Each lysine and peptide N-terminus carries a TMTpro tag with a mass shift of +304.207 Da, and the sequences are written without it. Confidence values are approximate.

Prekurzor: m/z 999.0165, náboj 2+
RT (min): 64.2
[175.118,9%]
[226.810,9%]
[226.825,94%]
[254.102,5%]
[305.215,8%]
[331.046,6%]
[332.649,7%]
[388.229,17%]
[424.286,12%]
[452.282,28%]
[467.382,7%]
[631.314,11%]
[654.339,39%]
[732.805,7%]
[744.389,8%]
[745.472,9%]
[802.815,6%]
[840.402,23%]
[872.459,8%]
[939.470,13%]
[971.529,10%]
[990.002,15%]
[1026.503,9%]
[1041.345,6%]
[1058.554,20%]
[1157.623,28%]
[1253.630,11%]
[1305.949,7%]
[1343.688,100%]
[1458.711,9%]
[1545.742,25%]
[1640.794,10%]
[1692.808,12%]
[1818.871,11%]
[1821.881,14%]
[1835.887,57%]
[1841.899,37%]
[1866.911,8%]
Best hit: FSDGEVSVQINENVR, probability 0.99
Monoisotopic mass: 1996.0186 Da; Precursor error: -0.1 ppm; Matched intensity: 55%; Bond coverage: 11 of 14; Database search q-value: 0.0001; Residues whose order the peaks leave open: G4-E5, N11-E12, N13-V14
Identified fragments: 175.12 [y1+ +R], 388.23 [y3+ +NV], 631.31 [y5+ +NE], 872.46 [y7+ +QI], 971.53 [y8+ +V], 1058.55 [y9+ +S], 1157.62 [y10+ +V], 1343.69 [y12+ +GE], 1458.71 [y13+ +D], 1545.74 [y14+ +S], 452.28 [b1+ +F], 654.34 [b3+ +SD], 840.40 [b5+ +GE], 939.47 [b6+ +V], 1026.50 [b7+ +S], 1253.63 [b9+ +VQ], 424.29 [a1+], 990.00 [precursor-H2O++], 305.22 [intact tag]

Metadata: Protease for the digest: trypsin. Acquisition was done on Orbitrap Fusion Lumos.